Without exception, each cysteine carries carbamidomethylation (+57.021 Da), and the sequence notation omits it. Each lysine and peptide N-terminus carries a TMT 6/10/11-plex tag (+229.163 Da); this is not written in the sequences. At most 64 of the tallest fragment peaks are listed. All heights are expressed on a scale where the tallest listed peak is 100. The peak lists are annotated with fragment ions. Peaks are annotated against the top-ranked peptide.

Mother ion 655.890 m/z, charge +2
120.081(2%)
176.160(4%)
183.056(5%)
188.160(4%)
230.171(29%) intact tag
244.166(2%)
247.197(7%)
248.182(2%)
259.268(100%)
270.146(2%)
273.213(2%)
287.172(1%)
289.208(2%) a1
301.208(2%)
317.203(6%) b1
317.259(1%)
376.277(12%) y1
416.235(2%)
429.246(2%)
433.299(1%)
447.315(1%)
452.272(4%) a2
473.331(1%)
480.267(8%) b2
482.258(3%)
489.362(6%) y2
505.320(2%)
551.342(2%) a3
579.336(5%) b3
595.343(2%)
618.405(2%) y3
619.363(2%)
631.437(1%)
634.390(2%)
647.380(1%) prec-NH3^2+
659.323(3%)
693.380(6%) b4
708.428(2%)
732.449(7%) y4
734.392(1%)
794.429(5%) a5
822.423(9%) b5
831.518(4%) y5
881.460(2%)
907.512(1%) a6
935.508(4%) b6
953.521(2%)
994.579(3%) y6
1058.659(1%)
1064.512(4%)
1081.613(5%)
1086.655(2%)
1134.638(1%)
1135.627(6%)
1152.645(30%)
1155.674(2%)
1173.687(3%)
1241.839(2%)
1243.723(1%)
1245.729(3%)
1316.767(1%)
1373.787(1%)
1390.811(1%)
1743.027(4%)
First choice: SYVNELK (very high, 99%)
PTMs: only the fixed ones; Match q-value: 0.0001; Source protein: Probable inactive metalloprotease YmfF (ymfF, O31764); Protein positions: 2-8; Observed mass: 1309.765 Da; Residues whose order the peaks leave open: none

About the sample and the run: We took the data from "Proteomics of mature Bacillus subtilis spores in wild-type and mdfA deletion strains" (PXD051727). Sampled organism(s): Bacillus subtilis PY79. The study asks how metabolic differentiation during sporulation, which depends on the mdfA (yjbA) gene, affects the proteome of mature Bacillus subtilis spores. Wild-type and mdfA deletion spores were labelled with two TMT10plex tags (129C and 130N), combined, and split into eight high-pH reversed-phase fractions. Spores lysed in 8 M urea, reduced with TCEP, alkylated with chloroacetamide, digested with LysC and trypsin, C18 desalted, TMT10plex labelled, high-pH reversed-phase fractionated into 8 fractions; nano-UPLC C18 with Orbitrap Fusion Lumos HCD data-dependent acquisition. Sample conditions: strain: PY79; material: mature spores; extract: high pH reversed-phase peptide fraction; fraction: 4. The protease here was trypsin.